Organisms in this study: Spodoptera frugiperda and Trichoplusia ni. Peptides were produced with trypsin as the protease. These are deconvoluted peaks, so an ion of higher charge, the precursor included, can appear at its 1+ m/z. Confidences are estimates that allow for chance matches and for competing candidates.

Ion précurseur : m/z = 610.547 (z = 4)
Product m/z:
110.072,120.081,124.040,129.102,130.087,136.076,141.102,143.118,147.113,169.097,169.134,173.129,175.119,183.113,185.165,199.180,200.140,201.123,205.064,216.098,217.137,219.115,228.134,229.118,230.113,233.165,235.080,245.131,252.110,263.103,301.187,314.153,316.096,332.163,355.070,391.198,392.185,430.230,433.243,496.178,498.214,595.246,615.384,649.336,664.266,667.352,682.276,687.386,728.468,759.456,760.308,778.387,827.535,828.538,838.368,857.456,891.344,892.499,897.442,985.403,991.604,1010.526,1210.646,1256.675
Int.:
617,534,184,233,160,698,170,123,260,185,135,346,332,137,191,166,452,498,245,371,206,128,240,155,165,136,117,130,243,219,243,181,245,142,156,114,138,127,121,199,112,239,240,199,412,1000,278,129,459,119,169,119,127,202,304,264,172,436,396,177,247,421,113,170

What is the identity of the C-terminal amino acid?
Lysine (K)

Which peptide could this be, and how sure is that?
NHEDVSVGM[Oxidation]LMSILTEPHNATK
How sure: fairly high, 90%
Other possibilities: NHEDVSVGMLM[Oxidation]SILTEPHNATK, very low, 10%
The fragments leave the site open.

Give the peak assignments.
y6 at 667.35, immonium H at 110.07, y9 at 1010.53, b6-H2O at 664.27, y8 at 897.44, b8 at 838.37, b6 at 682.28, y1 at 147.11, b2 at 252.11, y3-H2O at 301.19, b5 at 595.25, y1-H2O at 129.10, b4 at 496.18, y6-H2O at 649.34, LMS-H2O internal at 314.15, b9 at 985.40, y1-NH3 at 130.09, LMS internal at 332.16, y4 at 433.24, y7-H2O at 778.39, b2-NH3 at 235.08, y11 at 1210.65